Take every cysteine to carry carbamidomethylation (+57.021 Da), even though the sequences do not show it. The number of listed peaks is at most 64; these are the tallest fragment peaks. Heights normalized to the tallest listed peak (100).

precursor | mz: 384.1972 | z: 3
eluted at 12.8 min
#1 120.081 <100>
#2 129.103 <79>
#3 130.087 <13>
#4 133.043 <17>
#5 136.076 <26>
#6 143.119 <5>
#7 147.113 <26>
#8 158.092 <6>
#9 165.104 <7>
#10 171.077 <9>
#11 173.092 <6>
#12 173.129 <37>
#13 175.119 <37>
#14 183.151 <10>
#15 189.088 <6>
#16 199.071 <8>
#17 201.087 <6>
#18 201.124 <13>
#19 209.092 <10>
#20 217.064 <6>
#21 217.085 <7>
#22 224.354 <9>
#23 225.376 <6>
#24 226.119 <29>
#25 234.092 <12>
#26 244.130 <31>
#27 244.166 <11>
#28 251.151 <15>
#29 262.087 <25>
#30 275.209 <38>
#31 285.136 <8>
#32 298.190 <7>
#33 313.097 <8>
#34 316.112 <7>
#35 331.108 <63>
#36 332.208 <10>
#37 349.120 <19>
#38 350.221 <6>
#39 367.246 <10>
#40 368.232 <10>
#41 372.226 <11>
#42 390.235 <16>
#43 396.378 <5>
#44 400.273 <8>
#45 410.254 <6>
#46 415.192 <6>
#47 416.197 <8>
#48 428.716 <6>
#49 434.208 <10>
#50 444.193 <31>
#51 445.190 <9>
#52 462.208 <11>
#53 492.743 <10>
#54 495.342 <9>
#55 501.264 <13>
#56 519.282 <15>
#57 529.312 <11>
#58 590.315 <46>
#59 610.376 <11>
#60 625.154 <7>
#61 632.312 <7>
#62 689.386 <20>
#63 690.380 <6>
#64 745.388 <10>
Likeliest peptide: CTSIVAEDKK [99%]
Mods: only the fixed ones | Precursor error: -0.2 ppm | Matched intensity: 45% | Cleavages seen: 8 of 9 | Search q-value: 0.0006 | Protein: Acid ceramidase (ASAH1, Q13510) | Measured neutral mass: 1149.570 Da | Peptide ends: one end was not made by the enzyme
Fragment matches:
ion	m/z
y1-H2O+	129.10
y1-NH3+	130.09
a1+	133.04
y1+	147.11
a2+	234.09
b2+	262.09
y2+	275.21
b3-H2O+	331.11
b3+	349.12
y3-H2O+	372.23
y3+	390.24
a4+	434.21
b4-H2O+	444.19
b4+	462.21
y4-H2O+	501.26
y4+	519.28
y5+	590.32
b6+	632.31
y6+	689.39

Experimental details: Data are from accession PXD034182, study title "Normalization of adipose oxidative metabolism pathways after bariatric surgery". The sample was taken from Homo sapiens. Experimental condition: material: subcutaneous abdominal adipose tissue; clinical group: morbid obesity; time: baseline (at surgery). The proteins had been digested by trypsin. Measured on Q Exactive HF (HCD).